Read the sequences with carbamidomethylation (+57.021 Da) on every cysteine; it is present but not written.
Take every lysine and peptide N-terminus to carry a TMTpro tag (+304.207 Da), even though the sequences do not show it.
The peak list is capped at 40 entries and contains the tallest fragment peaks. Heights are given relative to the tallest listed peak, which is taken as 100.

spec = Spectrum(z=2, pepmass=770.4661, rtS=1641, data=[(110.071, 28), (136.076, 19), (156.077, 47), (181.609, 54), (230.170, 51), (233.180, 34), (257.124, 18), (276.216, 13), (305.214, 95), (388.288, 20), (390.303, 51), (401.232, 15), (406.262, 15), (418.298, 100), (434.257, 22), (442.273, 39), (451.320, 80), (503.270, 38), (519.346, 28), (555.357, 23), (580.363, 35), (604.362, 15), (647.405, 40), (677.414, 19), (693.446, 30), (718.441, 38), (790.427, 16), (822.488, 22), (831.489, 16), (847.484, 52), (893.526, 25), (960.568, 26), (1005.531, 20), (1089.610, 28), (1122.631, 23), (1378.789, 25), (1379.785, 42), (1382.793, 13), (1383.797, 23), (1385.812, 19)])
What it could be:
1) LTQAELEK	high, 99%
Mass error: +0.7 ppm | Explained intensity: 51% | Bonds covered: 7 of 7 | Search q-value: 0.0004 | Source protein: Phosphatidylinositol 4-phosphate 3-kinase C2 domain-containing subunit alpha (PIK3C2A, O00443) | Protein positions: 95-102 | Taxon: Homo sapiens | Order taken from the database: none
Identified fragments:
- b1, 418.298
- cleaved tag, 305.214
- y1, 451.320
- b5, 847.484
- a1, 390.303
- b3, 647.405
- b4, 718.441
- y2, 580.363
- y3, 693.446
- b7, 1089.610
- b2, 519.346
- b6, 960.568
- y5, 893.526
- y7, 1122.631
- y4, 822.488

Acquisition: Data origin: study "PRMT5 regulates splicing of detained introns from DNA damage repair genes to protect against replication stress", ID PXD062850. Sample species: Homo sapiens. Recorded for this sample: material: Merkel cell carcinoma cells. The enzyme used for digestion was trypsin. Fragment spectra were generated by HCD and measured on Orbitrap Eclipse.